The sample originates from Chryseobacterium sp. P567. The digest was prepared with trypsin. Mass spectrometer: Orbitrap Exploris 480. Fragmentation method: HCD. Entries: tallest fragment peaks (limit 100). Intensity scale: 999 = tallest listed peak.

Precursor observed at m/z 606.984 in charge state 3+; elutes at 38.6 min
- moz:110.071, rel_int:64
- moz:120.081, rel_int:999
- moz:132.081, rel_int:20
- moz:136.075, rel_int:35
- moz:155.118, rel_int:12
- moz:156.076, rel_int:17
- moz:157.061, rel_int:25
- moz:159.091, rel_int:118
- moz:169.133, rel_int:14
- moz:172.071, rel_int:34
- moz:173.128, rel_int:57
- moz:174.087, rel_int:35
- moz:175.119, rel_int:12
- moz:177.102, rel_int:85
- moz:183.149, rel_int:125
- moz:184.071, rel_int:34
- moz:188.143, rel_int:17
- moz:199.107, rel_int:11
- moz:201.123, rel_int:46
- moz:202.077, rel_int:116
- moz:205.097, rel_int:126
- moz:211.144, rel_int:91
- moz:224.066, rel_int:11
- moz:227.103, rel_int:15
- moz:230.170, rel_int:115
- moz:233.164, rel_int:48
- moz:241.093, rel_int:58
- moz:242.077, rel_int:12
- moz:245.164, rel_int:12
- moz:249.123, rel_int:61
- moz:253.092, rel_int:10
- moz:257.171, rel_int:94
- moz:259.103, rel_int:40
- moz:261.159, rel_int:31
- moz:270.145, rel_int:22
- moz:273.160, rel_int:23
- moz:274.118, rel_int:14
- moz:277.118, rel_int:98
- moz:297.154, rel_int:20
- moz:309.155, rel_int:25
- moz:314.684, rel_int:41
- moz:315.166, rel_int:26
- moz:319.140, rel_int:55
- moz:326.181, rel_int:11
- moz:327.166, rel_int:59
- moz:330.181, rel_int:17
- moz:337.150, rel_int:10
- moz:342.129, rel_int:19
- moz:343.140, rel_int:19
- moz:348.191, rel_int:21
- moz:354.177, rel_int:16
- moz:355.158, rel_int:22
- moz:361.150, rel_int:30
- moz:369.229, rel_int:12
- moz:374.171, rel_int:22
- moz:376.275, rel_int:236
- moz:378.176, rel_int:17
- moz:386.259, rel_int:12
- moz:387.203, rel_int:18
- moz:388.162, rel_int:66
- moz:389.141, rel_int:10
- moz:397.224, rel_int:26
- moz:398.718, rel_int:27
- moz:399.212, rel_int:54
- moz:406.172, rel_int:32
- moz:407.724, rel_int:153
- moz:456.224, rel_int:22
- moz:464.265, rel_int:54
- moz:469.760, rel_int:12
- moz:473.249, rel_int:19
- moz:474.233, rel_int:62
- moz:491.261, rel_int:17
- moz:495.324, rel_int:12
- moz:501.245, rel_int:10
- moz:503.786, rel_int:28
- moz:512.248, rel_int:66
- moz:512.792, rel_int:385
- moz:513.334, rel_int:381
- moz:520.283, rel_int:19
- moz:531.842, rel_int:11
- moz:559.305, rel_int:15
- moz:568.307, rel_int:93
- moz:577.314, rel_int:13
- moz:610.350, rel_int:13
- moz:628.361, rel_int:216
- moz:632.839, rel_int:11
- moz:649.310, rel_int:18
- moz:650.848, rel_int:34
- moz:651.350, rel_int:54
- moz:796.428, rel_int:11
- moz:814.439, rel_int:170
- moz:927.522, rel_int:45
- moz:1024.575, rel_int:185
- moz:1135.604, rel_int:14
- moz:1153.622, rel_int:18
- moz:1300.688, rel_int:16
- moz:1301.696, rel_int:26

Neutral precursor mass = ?
1817.930 Da, which is the difference m/z − 1.00728 multiplied by 3.

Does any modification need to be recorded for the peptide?
Yes, this peptide carries a TMT 6/10/11-plex tag on K13.

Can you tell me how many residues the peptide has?
The peptide has 13 residues.

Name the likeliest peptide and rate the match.
FGNSIFEPLWDHK[TMT6plex] - confident

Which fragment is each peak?
y1 = 376.275; y2 = 513.334; y2++ = 257.171; y3 = 628.361; y3++ = 314.684; y4 = 814.439; y4++ = 407.724; y5 = 927.522; y5++ = 464.265; y6 = 1024.575; y6++ = 512.792; y7 = 1153.622; y7++ = 577.314; y8 = 1300.688; y8++ = 650.848; b2 = 205.097; b3 = 319.140; b4 = 406.172; y2-H2O = 495.324; y3-H2O = 610.350; y4-H2O = 796.428; y4-H2O++ = 398.718; y4-NH3++ = 399.212; y6-H2O++ = 503.786; y7-H2O = 1135.604; y7-H2O++ = 568.307; b4-H2O = 388.162; b4-NH3 = 389.141; b5-H2O = 501.245; a2 = 177.102; a4 = 378.176; internal-GN = 172.071; internal-SI-CO = 173.128; internal-PL-CO = 183.149; internal-EP-CO = 199.107; internal-SI = 201.123; internal-PL = 211.144; internal-EP = 227.103; internal-IF-CO = 233.164; internal-GNS-H2O = 241.093; internal-FE-CO = 249.123; internal-DH = 253.092; internal-GNS = 259.103; internal-IF = 261.159; internal-FE = 277.118; internal-NSI-H2O = 297.154; internal-NSI = 315.166; internal-SIF-H2O = 330.181; internal-SIF = 348.191; internal-FEP = 374.171; internal-PLW = 397.224; internal-PLWD = 512.248; internal-PLWDH = 649.310; immonium H = 110.071; immonium F = 120.081; immonium W = 159.091; whole tag = 230.170; y8++ 13C = 651.350

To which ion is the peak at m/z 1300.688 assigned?
m/z 1300.688 is y8: the last 8 residues (FEPLWDHK), charge 1+.

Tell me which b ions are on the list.
b2, b3 and b4.